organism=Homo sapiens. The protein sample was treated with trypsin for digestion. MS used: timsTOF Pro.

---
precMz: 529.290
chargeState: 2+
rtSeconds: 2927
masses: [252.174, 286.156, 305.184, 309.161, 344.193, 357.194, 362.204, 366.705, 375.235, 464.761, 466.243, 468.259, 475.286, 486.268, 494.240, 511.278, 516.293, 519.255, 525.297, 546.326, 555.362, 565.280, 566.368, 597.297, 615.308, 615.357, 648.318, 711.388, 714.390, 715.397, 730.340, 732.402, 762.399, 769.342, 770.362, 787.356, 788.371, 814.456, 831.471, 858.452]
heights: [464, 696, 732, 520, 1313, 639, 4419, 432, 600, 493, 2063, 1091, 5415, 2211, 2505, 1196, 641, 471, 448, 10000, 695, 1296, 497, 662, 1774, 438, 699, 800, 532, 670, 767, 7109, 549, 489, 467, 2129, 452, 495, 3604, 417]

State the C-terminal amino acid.
K (lysine).

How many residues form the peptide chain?
It has 10 residues.

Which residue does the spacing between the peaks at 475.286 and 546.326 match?
Taking the difference yields 71.040, in agreement with alanine (A), residue mass 71.037.

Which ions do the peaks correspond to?
m/z 305.184: y3 +TGK
m/z 362.204: y4 +G
m/z 475.286: y5 +I
m/z 546.326: y6 +A
m/z 732.402: y7 +W
m/z 366.705: y7++
m/z 831.471: y8 +V
m/z 464.761: y9++ +P
m/z 344.193: y4-H2O
m/z 714.390: y7-H2O
m/z 814.456: y8-NH3
m/z 494.240: b4-H2O
m/z 565.280: b5-H2O
m/z 286.156: int(VW)
m/z 357.194: int(VWA)

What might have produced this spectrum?
1) EPVWAIGTGK	near certain